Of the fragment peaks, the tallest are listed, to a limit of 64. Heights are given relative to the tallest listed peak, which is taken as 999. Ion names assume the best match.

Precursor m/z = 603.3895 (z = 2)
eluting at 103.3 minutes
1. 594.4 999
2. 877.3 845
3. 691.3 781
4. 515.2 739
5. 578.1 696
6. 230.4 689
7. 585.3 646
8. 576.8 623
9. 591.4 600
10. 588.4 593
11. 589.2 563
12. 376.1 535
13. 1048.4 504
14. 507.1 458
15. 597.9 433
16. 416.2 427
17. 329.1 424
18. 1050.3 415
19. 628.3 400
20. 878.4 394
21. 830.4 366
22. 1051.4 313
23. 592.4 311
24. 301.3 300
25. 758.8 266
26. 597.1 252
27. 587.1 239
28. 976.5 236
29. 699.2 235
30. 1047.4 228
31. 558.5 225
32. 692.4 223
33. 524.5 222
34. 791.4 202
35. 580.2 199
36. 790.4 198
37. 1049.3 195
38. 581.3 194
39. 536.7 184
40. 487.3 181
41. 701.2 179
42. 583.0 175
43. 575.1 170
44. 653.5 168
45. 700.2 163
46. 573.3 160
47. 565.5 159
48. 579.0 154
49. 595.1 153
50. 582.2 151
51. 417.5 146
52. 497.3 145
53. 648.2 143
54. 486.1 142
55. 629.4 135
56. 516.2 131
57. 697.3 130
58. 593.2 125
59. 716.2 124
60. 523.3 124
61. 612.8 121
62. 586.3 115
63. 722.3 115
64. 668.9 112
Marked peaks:
* 594.4 = precursor-H2O^2+
* 877.3 = y6
* 691.3 = y4
* 515.2 = b3
* 578.1 = y3
* 376.1 = y1
* 507.1 = y2
* 416.2 = b2
* 329.1 = b1
* 628.3 = b4
* 878.4 = y6 iso1
* 830.4 = b6
* 699.2 = b5
* 692.4 = y4 iso1
* 790.4 = y5
* 487.3 = a3
* 579.0 = y3 iso1
* 629.4 = b4 iso1
* 516.2 = b3 iso1
Putative peptide: (tmt)-VSVIAMK(tmt) (confident)
Modified residues: a TMT 6/10/11-plex tag on the N-terminus and a TMT 6/10/11-plex tag on K7
Calculated mass: 1204.7619 Da
Explained intensity: 42%
Backbone bonds with an ion: 6 of 6
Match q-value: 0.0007
From protein: Tenascin (Tnc, Q80YX1)
Residues: 1686-1692
Taxon: Mus musculus

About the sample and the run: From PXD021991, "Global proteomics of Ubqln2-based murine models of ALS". Species in the dataset: Homo sapiens and Mus musculus. Experimental condition: material: hippocampus; tmt channels: Ubqln2 knockout and wild type littermates mixed; method: TMT10-plex SPS-MS3, Orbitrap Fusion; fraction: 8. The protease here was trypsin. Fragmented by CID. Low-resolution MS/MS; allow 0.5 m/z on fragment masses.